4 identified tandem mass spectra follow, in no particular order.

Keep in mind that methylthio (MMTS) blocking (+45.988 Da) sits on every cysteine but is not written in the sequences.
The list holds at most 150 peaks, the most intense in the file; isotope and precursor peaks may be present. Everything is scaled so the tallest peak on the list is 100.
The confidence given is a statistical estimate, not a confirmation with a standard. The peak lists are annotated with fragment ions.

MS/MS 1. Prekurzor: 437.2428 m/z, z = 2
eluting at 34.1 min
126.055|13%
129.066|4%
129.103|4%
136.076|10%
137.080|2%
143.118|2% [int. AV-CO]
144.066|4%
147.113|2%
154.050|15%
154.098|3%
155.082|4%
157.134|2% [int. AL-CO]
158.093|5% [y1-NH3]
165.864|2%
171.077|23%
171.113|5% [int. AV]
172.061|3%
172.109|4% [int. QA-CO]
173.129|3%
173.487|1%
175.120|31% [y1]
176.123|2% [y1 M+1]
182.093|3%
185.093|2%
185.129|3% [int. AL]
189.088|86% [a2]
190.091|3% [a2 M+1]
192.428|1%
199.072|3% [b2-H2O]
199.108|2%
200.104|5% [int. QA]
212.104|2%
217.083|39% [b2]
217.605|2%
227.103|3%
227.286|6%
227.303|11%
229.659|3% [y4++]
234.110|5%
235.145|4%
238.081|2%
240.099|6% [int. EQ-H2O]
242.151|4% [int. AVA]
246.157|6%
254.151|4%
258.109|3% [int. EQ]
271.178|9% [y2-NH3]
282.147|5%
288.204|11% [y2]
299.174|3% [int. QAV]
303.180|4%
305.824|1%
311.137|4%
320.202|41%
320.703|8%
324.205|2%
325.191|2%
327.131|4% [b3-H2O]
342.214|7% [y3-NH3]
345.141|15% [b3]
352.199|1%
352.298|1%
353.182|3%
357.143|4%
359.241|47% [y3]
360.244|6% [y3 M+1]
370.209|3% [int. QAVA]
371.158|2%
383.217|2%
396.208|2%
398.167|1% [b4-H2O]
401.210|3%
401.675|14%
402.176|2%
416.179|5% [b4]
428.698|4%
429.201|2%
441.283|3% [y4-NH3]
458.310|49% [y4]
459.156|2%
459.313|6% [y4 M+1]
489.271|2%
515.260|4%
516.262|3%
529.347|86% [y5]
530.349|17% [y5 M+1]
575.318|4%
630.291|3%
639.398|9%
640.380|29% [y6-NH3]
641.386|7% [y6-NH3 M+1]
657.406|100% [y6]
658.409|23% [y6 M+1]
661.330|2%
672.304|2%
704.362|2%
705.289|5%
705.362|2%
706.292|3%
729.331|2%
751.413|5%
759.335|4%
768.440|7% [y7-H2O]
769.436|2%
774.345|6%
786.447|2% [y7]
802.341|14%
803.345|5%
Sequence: SEQAVALR
Posterior probability: 99%

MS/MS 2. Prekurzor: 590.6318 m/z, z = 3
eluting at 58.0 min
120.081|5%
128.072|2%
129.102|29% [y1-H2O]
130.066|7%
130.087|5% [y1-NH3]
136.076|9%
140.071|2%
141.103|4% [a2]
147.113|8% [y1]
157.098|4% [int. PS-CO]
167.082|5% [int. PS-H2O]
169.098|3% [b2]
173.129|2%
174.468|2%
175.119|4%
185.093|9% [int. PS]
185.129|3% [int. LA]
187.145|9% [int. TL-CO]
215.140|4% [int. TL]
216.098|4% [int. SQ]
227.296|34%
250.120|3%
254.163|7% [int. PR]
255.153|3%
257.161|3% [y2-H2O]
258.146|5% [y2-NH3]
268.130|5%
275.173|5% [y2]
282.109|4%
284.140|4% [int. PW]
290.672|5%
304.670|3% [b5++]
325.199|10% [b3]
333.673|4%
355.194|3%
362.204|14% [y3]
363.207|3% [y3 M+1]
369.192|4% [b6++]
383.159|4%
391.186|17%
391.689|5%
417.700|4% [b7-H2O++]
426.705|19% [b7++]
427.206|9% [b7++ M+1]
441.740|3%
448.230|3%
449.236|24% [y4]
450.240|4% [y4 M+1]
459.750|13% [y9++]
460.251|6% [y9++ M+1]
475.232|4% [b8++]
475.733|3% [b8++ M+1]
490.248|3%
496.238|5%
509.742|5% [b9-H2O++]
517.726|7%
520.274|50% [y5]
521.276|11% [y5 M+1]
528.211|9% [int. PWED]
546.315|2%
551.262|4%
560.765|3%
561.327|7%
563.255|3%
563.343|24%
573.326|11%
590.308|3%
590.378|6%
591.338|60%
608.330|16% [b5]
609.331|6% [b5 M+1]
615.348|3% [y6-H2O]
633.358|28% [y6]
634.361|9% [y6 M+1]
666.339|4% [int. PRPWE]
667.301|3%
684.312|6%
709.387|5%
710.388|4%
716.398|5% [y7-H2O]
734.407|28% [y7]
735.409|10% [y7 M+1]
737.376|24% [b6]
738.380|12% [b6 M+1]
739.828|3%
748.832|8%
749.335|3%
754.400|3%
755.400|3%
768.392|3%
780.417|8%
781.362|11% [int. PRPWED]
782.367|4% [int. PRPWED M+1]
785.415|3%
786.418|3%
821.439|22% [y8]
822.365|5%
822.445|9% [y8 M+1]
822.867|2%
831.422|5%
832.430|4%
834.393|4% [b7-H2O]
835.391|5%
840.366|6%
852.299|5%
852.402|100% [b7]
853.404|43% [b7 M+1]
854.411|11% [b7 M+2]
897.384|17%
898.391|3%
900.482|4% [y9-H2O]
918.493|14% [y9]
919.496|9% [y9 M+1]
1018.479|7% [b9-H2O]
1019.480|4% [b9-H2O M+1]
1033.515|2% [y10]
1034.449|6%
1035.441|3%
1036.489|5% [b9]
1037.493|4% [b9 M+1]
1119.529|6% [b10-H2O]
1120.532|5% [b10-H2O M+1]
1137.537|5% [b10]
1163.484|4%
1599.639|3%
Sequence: APRPWEDPSTLASSQK
Posterior probability: 99%

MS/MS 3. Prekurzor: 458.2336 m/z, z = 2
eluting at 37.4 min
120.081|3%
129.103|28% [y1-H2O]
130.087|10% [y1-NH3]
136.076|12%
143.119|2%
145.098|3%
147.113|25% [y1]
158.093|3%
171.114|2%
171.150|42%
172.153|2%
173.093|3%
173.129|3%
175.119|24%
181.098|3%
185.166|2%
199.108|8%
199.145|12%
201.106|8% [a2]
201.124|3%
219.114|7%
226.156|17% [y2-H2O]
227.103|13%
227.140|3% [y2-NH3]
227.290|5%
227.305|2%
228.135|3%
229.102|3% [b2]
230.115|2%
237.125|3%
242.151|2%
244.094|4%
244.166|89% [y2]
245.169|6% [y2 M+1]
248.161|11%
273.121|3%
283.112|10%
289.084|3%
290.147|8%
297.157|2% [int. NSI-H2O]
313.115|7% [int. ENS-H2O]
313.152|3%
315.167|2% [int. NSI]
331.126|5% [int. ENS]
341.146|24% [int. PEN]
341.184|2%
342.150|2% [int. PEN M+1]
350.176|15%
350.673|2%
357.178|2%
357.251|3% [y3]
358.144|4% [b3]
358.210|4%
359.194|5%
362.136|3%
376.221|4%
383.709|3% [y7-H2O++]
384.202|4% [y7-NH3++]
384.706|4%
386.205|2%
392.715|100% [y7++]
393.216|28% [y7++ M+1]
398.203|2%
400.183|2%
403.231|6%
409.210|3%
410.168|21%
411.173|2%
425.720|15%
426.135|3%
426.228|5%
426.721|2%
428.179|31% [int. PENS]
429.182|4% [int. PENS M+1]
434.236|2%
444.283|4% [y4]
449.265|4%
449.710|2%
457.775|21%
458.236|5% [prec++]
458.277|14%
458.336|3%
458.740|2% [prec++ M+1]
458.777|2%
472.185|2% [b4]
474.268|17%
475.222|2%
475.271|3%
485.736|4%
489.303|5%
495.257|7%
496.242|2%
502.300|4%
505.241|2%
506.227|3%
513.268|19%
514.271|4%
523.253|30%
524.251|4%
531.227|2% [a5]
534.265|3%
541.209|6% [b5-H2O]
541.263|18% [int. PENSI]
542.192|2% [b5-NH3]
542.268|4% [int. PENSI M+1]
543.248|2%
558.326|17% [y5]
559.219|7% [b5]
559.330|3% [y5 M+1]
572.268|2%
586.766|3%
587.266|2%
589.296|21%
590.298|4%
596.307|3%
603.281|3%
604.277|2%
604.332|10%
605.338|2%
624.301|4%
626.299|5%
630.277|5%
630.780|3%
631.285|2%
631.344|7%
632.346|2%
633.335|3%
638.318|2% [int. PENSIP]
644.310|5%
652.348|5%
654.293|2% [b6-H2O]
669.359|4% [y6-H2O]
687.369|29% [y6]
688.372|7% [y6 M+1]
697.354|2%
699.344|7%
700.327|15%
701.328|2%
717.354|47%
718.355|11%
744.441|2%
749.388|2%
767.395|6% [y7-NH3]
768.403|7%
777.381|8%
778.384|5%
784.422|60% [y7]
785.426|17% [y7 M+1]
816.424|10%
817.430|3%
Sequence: MPENSIPK
Posterior probability: 99%

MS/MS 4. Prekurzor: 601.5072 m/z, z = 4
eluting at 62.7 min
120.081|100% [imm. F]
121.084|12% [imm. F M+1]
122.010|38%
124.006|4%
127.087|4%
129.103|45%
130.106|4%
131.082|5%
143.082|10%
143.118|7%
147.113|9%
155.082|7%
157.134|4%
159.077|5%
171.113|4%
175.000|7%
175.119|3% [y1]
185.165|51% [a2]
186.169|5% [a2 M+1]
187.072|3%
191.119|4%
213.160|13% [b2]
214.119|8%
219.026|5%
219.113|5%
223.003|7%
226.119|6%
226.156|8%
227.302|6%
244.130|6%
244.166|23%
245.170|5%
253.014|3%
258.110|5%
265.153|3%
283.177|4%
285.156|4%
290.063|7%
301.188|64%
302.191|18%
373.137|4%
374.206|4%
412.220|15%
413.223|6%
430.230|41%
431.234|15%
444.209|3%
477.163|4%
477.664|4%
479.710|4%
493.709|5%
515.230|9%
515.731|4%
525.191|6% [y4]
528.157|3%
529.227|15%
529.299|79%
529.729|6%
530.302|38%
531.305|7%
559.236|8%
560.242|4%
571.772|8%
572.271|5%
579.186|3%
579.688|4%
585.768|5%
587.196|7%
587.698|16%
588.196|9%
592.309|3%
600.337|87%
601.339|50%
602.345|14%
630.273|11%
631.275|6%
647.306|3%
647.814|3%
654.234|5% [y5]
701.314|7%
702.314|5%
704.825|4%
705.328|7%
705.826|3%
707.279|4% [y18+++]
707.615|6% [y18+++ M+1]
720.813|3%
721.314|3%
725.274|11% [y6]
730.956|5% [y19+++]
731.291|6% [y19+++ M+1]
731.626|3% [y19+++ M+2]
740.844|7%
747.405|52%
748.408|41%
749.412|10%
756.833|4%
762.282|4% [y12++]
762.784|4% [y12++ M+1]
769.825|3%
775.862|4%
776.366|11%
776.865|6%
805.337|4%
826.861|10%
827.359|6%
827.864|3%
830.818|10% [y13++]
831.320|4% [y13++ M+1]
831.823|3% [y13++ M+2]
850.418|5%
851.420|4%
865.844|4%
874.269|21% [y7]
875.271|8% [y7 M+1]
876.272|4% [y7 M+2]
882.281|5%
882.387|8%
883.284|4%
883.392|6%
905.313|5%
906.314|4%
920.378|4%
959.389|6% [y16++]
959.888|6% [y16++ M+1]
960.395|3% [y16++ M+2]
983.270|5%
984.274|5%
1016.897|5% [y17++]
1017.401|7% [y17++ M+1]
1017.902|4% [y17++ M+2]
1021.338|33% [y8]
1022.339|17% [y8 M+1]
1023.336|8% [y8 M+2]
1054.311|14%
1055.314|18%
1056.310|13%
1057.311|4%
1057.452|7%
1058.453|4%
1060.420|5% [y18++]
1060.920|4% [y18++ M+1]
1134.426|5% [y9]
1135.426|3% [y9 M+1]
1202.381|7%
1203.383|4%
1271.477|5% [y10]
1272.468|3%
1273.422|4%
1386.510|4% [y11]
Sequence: VIASDGSIHHDHIFCAECNSR
Posterior probability: 99%

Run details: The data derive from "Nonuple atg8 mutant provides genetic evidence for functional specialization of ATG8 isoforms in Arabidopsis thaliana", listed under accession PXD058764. In terms of species, the sample is from Arabidopsis thaliana. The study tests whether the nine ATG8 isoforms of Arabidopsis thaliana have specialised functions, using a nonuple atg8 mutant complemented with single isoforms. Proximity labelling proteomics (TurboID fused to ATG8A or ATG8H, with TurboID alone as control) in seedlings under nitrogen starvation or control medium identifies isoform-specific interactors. The sample: strain: Col-0; material: seedlings, 7-day-old; extract: streptavidin pull-down of biotinylated proteins, on-bead trypsin digest. enzyme=trypsin. Instrument and fragmentation method: Orbitrap Exploris 480, HCD.